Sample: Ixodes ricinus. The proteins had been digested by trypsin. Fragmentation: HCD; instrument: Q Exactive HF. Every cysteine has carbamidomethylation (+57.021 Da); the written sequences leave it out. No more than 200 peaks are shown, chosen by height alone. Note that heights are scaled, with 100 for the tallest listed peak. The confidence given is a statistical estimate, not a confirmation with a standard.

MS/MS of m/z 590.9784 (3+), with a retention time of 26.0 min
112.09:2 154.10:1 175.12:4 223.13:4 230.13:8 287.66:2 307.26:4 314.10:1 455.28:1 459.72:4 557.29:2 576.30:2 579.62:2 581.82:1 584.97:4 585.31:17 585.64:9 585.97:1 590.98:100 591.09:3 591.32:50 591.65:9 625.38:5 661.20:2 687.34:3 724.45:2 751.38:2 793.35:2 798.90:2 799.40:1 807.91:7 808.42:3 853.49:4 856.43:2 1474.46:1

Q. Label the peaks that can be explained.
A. {"112.09": "immonium R-NH3", "175.12": "y1", "223.13": "y3^2+", "287.66": "y4^2+", "455.28": "b4", "459.72": "y7^2+", "557.29": "y4-NH3", "584.97": "precursor-H2O^3+", "585.31": "precursor-NH3^3+", "585.64": "precursor-NH3^3+ iso1", "585.97": "precursor-NH3^3+ iso2", "590.98": "precursor^3+", "591.32": "precursor^3+ iso1", "591.65": "precursor^3+ iso2", "625.38": "b6", "687.34": "y12^2+", "724.45": "b7", "751.38": "y13^2+", "798.90": "b14^2+", "799.40": "b14^2+ iso1", "807.91": "y14^2+", "808.42": "y14^2+ iso1", "853.49": "b8"}

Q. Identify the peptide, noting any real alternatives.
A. RLQGIGVENTEENRR
P(correct): 0.99

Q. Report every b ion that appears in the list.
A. b4, b6, b7, b8 and b14.

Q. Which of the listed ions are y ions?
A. y1, y3, y4, y7, y12, y13 and y14.

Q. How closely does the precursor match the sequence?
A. With a calculated m/z of 590.9784, the error comes to +0.1 ppm.

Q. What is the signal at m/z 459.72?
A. Ion y7^2+ is the peak at m/z 459.72: the last 7 residues (NTEENRR), charge 2+.